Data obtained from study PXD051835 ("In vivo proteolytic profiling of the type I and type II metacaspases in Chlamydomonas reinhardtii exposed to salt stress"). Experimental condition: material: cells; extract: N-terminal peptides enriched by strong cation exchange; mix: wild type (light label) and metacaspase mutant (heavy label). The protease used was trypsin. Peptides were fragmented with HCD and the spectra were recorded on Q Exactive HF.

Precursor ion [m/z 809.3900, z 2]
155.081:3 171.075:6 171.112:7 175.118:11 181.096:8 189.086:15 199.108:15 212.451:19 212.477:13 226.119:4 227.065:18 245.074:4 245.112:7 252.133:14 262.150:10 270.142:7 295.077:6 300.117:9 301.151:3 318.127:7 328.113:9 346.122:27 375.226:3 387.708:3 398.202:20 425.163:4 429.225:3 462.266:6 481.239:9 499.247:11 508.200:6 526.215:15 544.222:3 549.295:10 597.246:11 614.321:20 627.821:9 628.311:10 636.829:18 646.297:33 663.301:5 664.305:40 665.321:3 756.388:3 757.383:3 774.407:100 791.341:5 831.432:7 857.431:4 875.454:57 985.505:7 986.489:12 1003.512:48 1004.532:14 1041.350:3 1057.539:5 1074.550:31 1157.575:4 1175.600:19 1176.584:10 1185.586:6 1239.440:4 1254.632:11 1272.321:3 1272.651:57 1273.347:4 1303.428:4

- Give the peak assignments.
  171.112 = internal TP-28, 175.118 = y1, 181.096 = internal TP-18, 199.108 = internal TP, 226.119 = internal PQ, 227.065 = b2-18, 245.074 = b2, 252.133 = internal PTA-18, 262.150 = y2, 270.142 = internal PTA, 301.151 = internal TAQ, 318.127 = a3, 328.113 = b3-18, 346.122 = b3, 387.708 = y7(2+), 398.202 = internal PTAQ, 425.163 = b4-18, 429.225 = y8-18(2+), 462.266 = y4, 499.247 = internal PTAQT, 526.215 = b5-18, 544.222 = b5, 549.295 = y5, 597.246 = b6-18, 627.821 = y12-18(2+), 628.311 = y12-17(2+), 636.829 = y12(2+), 757.383 = y7-17, 774.407 = y7, 875.454 = y8, 985.505 = y9-18, 986.489 = y9-17, 1003.512 = y9, 1074.550 = y10, 1157.575 = y11-18, 1175.600 = y11, 1254.632 = y12-18, 1272.651 = y12

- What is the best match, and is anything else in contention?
  (ac)-SDTPTAQTPQSSISR (confidence 99%)

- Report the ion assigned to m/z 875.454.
  m/z 875.454 is labelled y8, which refers to the last 8 residues (TPQSSISR), charge 1+.

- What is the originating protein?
  Ubiquitin-like modifier-activating enzyme 5 (CHLRE_13g582350v5, A0A2K3D0H6), residues 2 to 16.

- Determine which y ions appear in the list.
  y1, y2, y4, y5, y7, y8, y9, y10, y11 and y12.

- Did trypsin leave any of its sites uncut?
  Count: 0.